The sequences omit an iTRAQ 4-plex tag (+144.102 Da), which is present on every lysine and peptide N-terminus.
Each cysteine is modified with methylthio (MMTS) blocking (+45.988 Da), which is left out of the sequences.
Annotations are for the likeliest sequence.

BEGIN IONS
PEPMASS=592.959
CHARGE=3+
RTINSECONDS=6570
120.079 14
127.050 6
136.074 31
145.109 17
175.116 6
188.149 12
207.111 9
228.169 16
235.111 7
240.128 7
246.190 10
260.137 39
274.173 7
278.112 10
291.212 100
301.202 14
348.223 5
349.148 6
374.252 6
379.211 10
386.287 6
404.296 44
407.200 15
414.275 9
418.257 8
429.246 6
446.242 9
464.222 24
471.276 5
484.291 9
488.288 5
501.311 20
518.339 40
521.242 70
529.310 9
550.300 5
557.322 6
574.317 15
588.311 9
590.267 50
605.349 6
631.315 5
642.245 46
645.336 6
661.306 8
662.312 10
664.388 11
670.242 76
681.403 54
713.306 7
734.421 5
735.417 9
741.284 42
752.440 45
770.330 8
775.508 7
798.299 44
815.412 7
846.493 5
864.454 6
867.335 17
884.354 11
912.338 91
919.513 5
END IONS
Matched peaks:
m/z 291.212: y1 +K
m/z 404.296: y2 +L
m/z 518.339: y3 +N
m/z 681.403: y4 +Y
m/z 752.440: y5 +A
m/z 260.137: b1 +D
m/z 407.200: b2 +F
m/z 464.222: b3 +G
m/z 521.242: b4 +G
m/z 670.242: b5 +C
m/z 741.284: b6 +A
m/z 798.299: b7 +G
m/z 912.338: b8 +N
m/z 386.287: y2-H2O
m/z 501.311: y3-NH3
m/z 664.388: y4-NH3
m/z 735.417: y5-NH3
m/z 379.211: a2
m/z 642.245: a5
m/z 278.112: YN internal
m/z 349.148: AYN internal
m/z 120.079: imm F
m/z 136.074: imm Y
m/z 145.109: intact tag
Putative peptide: DFGGCAGNIAYNLK - 0.99
Modifications: only the fixed ones | Share of listed intensity explained: 70% | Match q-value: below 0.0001

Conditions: Sample from Acidithiobacillus ferrooxidans ATCC 53993. Conditions of this sample: strain: ATCC 53993; material: cells; itraq mix: control (114), adapted to 100 mM CdSO4 (115), 60 min shock in 75 mM CdSO4 (116). Enzyme used for proteolysis: trypsin. Spectra were acquired on TripleTOF 5600.